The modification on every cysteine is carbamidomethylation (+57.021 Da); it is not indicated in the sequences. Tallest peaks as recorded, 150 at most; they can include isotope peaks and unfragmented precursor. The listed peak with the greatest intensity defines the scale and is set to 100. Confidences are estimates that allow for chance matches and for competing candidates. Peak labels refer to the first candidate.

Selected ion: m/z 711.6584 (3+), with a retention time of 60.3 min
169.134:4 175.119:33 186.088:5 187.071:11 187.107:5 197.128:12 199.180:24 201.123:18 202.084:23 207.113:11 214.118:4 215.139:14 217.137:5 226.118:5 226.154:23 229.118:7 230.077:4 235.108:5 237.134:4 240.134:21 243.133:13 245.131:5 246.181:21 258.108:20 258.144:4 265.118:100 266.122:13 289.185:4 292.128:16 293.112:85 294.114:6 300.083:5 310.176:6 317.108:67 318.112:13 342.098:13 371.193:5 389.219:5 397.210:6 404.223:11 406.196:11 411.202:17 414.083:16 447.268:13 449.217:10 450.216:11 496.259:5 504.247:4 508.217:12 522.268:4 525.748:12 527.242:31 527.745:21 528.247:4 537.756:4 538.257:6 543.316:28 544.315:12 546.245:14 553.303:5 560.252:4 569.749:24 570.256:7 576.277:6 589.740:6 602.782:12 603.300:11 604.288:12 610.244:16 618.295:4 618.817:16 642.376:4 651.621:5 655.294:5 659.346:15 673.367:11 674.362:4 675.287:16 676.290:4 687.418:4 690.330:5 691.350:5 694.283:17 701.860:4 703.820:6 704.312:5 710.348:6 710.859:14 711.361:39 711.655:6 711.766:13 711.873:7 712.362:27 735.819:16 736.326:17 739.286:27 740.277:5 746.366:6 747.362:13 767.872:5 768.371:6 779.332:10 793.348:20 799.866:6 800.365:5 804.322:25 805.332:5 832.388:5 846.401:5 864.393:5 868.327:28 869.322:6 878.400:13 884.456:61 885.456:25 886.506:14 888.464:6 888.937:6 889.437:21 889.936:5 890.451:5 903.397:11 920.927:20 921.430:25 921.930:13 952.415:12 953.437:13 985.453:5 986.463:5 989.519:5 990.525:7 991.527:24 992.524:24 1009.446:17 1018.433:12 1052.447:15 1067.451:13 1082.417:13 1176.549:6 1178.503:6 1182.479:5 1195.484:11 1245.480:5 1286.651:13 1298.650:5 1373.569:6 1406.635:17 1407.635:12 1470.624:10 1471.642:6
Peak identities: 175.119 -> y1, 265.118 -> a2, 266.122 -> a2 isotope, 293.112 -> b2, 294.114 -> b2 isotope, 389.219 -> internal-PKY, 406.196 -> b3, 450.216 -> y3, 504.247 -> internal-PKYD, 546.245 -> y4-CH4SO, 610.244 -> y4, 675.287 -> y5-CH4SO, 676.290 -> y5-CH4SO isotope, 703.820 -> y11-CH4SO++, 711.655 -> precursor+++, 735.819 -> y11++, 736.326 -> y11++ isotope, 739.286 -> y5, 767.872 -> y12-CH4SO++, 768.371 -> y12-CH4SO++ isotope, 799.866 -> y12++, 800.365 -> y12++ isotope, 832.388 -> y13-CH4SO++, 864.393 -> y13++, 868.327 -> y6, 869.322 -> y6 isotope, 903.397 -> y7-CH4SO, 920.927 -> y14++, 921.430 -> y14++ isotope, 921.930 -> y14++ 2nd isotope, 985.453 -> y15++, 1082.417 -> y8, 1245.480 -> y9, 1373.569 -> y10, 1406.635 -> y11-CH4SO, 1407.635 -> y11-CH4SO isotope, 1470.624 -> y11
Ranking: {"YELEKPKYDVEECM[Oxidation]QR": "99%"}
Modifications: oxidation on M14; Elemental formula: C91H141N23O32S2; Theoretical neutral mass: 2131.9554 Da; Precursor error: -1.0 ppm; Share of listed intensity explained: 31%; Bonds covered: 13 of 15; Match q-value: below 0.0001; From protein: DNA-directed RNA polymerase subunit beta (rpoB, Q5LMQ5); Location: 77-92; Organism: Ruegeria pomeroyi; Residues whose order the peaks leave open: D9-V10, M14-Q15

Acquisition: Species listed for the study: Alteromonas macleodii and Ruegeria pomeroyi DSS-3. Sample details: strain: DSS-3; material: cells; medium: acetate. Cleavage enzyme: trypsin. Instrument: Orbitrap Fusion.